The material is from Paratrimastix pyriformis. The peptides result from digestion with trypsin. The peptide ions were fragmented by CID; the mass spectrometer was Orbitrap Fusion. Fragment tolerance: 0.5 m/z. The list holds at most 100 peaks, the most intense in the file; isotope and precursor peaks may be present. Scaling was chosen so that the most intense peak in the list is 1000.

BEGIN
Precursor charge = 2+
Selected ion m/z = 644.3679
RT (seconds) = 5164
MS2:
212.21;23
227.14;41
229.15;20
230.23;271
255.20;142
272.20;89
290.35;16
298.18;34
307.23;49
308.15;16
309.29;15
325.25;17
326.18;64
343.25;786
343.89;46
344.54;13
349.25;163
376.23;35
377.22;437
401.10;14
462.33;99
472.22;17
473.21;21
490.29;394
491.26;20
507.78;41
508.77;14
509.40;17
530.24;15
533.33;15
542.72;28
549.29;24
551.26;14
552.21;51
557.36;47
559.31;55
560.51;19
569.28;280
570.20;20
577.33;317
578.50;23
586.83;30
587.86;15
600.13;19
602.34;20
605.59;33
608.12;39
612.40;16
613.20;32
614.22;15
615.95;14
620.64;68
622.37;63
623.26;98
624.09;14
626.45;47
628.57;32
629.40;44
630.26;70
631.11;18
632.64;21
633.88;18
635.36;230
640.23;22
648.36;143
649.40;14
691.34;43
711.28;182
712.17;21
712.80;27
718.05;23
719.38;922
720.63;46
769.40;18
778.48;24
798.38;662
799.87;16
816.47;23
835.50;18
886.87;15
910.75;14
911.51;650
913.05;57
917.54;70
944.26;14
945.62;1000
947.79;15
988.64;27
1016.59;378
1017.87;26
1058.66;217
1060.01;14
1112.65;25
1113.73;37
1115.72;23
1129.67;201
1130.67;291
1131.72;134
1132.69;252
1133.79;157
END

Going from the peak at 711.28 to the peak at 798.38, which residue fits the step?
That is a gap of 87.10, so it matches serine (S) (residue mass 87.03).

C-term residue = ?
Arginine, symbol R.

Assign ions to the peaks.
y2 +PR: 272.20
y3 +A: 343.25
y5 +PE: 569.28
y6 +A: 640.23
y7 +A: 711.28
y8 +S: 798.38
y9 +L: 911.51
b1 +(tmt)-F: 377.22
b2 +L: 490.29
b3 +S: 577.33
b4 +A: 648.36
b5 +A: 719.38
b6 +P: 816.47
b7 +E: 945.62
b8 +A: 1016.59
b9 +P: 1113.73
y2-NH3: 255.20
y3-NH3: 326.18
y5-NH3: 552.21
y6-H2O: 622.37
y6-NH3: 623.26
b3-H2O: 559.31
a1: 349.25
a2: 462.33
a3: 549.29
a7: 917.54
precursor-H2O(2+): 635.36
b2 13C: 491.26
y5 13C: 570.20
b3 13C: 578.50
y6-NH3 13C: 624.09
b4 13C: 649.40
y7 13C: 712.17

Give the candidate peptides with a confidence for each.
(tmt)-FLSAAPEAPR [99%]

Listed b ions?
b1, b2, b3, b4, b5, b6, b7, b8 and b9.

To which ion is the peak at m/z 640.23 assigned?
m/z 640.23 is y6: the last 6 residues (APEAPR), charge 1+.